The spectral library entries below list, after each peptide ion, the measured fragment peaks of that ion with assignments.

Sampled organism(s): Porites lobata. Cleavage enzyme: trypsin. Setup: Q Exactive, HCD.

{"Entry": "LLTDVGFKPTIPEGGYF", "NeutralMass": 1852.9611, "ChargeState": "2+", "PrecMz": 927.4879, "mz": [129.1023, 136.0757, 147.1127, 159.0915, 166.0863, 183.1492, 187.1077, 193.0971, 199.1078, 199.1806, 210.0253, 211.1440, 212.1030, 213.1597, 215.1030, 215.1390, 217.0819, 221.0920, 227.1026, 227.1753, 230.0770, 243.1339, 244.1656, 278.1134, 284.1241, 294.1812, 312.1914, 316.1497, 316.1866, 328.1863, 329.1495, 341.1455, 376.2227, 422.2402, 425.2399, 429.2341, 440.2864, 443.2510, 471.2454, 476.2142, 504.2090, 542.3193, 568.2601, 586.2711, 587.3177, 600.2907, 610.2944, 626.3674, 644.3761, 652.3206, 669.2878, 699.3560, 728.3552, 743.4453, 746.4080, 841.4456, 959.5188, 980.4705, 1071.5349, 1108.5692, 1167.6793, 1185.6885, 1312.6573, 1359.6808], "rel_int": [0.140, 0.928, 0.071, 0.080, 0.096, 0.092, 0.091, 0.068, 0.107, 0.305, 0.367, 0.145, 0.127, 0.089, 0.113, 0.077, 0.096, 0.066, 0.275, 0.289, 0.117, 0.081, 0.108, 0.142, 0.175, 0.066, 0.090, 0.143, 0.090, 0.082, 0.232, 0.256, 0.160, 0.079, 0.095, 0.118, 0.120, 0.134, 0.067, 0.370, 0.314, 0.092, 0.137, 0.156, 0.269, 0.075, 0.105, 0.068, 0.245, 0.120, 1.000, 0.291, 0.192, 0.110, 0.123, 0.080, 0.086, 0.090, 0.170, 0.092, 0.115, 0.356, 0.163, 0.077], "label": ["", "imm Y", "", "", "y1", "", "", "", "", "a2", "", "", "", "", "", "", "", "", "", "b2", "", "", "", "int. GGY", "int. PEG", "int. PTI-H2O", "int. PTI", "int. TDV", "", "", "y2", "int. PEGG", "", "", "b4-H2O", "int. LTDV", "int. KPTI", "b4", "", "", "int. PEGGY", "b5", "", "", "", "", "", "", "", "", "y6", "", "", "", "b7", "", "", "y9", "", "y10", "b11-H2O", "b11", "y12", ""]}
ID confidence: 99%

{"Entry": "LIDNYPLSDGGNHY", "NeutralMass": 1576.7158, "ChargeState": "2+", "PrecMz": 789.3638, "mz": [110.0716, 120.0810, 129.1023, 136.0757, 147.1128, 175.1190, 178.0531, 183.1129, 183.1493, 199.1805, 201.1233, 202.0820, 210.0253, 211.1440, 216.0977, 227.1753, 229.1183, 230.0771, 250.1183, 277.1550, 278.1134, 304.1291, 317.2222, 319.1403, 329.1817, 342.2023, 343.1610, 345.2170, 365.1449, 369.1228, 391.1980, 393.1403, 411.2236, 413.2039, 439.2197, 456.2456, 461.2027, 478.2295, 480.2141, 489.1980, 506.2247, 547.2255, 574.2869, 591.3138, 602.2817, 619.3085, 632.3188, 641.2874, 662.2534, 749.2847, 750.3527, 778.3474, 796.3560, 862.3672, 875.4278, 906.3782, 941.4097, 942.4003, 959.4210, 1092.5004, 1122.4857, 1236.5289, 1334.5308, 1351.5532], "rel_int": [0.055, 0.041, 0.057, 0.204, 0.028, 0.031, 0.035, 0.053, 0.052, 0.668, 0.029, 0.053, 0.122, 0.042, 0.051, 0.290, 0.039, 0.219, 0.058, 0.028, 0.040, 0.037, 0.080, 0.072, 0.027, 0.107, 0.097, 0.069, 0.032, 0.027, 0.029, 0.185, 0.103, 0.027, 0.045, 0.113, 0.087, 0.064, 0.066, 0.051, 0.112, 0.218, 0.149, 0.088, 0.040, 0.167, 0.028, 0.031, 0.075, 0.169, 0.035, 0.129, 0.036, 0.061, 0.032, 0.033, 0.098, 0.109, 1.000, 0.029, 0.094, 0.044, 0.056, 0.152], "label": ["imm H", "", "", "imm Y", "", "", "", "int. LS-H2O", "int. PL-CO", "a2", "int. LS", "int. DN-CO", "", "int. PL", "", "b2", "int. ID", "int. DN", "int. NY-CO", "", "int. NY", "", "", "y2", "", "b3", "int. IDN", "", "", "", "", "int. DNY", "", "int. PLSD", "b4-NH3", "b4", "", "", "y9(2+)", "", "int. IDNY", "y5", "", "a5", "b5-NH3", "b5", "", "", "y6", "y7", "", "", "", "y8", "", "", "y9-H2O", "y9-NH3", "y9", "", "y10", "y11", "y12-NH3", "y12"]}
ID confidence: 99%